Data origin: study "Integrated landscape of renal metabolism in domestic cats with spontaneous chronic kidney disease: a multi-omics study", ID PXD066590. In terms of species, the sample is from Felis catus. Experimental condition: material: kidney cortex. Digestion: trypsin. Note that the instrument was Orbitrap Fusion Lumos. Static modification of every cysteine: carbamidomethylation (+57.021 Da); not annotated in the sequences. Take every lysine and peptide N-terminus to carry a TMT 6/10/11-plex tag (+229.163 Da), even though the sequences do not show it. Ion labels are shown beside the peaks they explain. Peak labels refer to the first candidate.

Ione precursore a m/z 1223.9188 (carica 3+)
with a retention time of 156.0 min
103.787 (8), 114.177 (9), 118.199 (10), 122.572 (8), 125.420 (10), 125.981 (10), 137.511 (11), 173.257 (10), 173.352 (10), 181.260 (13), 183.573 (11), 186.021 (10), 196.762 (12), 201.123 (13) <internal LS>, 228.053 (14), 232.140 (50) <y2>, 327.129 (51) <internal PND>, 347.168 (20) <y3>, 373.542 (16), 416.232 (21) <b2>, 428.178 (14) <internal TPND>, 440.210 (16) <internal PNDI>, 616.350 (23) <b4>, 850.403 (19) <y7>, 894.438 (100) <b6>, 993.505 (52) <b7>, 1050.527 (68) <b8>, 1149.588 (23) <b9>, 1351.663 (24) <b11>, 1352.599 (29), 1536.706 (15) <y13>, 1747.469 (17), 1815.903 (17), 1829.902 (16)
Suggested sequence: ADLSYDVGVSDLETPNDIAINCEVFNLEDGR - good
Mods: only the fixed ones; Chemical formula: C154[13C]4H246N39[15N]O58S; Precursor error: -0.3 ppm; Explained intensity: 68%; Backbone bonds with an ion: 11 of 30; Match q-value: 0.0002; Precursor neutral mass: 3668.735 Da; Stretches of unproven order: A1-D2, L3-S4, Y5-D6, S10-D11, L12-I18, A19-V24, F25-E28, G30-R31